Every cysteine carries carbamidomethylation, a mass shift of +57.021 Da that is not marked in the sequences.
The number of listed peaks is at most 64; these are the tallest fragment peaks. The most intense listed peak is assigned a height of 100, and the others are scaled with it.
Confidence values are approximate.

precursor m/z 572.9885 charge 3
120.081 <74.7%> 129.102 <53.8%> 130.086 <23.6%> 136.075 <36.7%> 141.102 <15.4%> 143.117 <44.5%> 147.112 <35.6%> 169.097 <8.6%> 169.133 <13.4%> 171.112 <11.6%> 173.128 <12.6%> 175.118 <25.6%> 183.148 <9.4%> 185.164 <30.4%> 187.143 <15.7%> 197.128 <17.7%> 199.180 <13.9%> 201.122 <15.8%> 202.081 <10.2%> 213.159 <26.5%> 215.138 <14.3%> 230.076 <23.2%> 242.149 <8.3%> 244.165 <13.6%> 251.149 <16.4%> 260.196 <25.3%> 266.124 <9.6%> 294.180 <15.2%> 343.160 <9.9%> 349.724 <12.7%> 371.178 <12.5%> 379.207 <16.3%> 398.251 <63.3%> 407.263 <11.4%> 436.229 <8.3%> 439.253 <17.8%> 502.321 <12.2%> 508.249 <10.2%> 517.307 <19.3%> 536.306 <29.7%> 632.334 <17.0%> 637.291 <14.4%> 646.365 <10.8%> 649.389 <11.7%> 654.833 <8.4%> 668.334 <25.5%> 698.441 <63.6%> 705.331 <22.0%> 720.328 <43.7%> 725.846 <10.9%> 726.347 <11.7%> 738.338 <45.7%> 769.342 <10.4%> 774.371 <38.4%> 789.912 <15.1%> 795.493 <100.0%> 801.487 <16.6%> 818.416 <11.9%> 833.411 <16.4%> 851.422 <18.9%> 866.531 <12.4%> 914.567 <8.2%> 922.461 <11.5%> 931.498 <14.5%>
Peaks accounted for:
147.11,y_1 +K
260.20,y_2 +L
502.32,y_4 +LE
698.44,y_6 +PV
349.72,y_6++
795.49,y_7 +P
398.25,y_7++
866.53,y_8 +A
251.15,b_2 +LH
379.21,b_3 +Q
508.25,b_4 +E
637.29,b_5 +E
738.34,b_6 +T
851.42,b_7 +L
922.46,b_8 +A
129.10,y_1-H2O
130.09,y_1-NH3
720.33,b_6-H2O
833.41,b_7-H2O
294.18,internal PPV
407.26,internal PPVL
439.25,internal PVLE
536.31,internal PPVLE
649.39,internal PPVLEL
Top hit: LHQEETLAPPVLELK (confidence 0.99)
Monoisotopic mass: 1715.9458 Da
Explained intensity: 49%
Cleavages seen: 11 of 14
Source protein: Engulfment and cell motility 3 (ELMO3, A0A671UVL0)
Residues: 508-522
Precursor neutral mass: 1715.944 Da

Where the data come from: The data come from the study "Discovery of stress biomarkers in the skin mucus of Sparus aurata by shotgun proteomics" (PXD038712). The sample originates from Sparus aurata. Experimental condition: material: skin mucus; treatment: hypoxia. Peptides were generated by digestion with trypsin. The mass spectrometer used for acquisition was Q Exactive.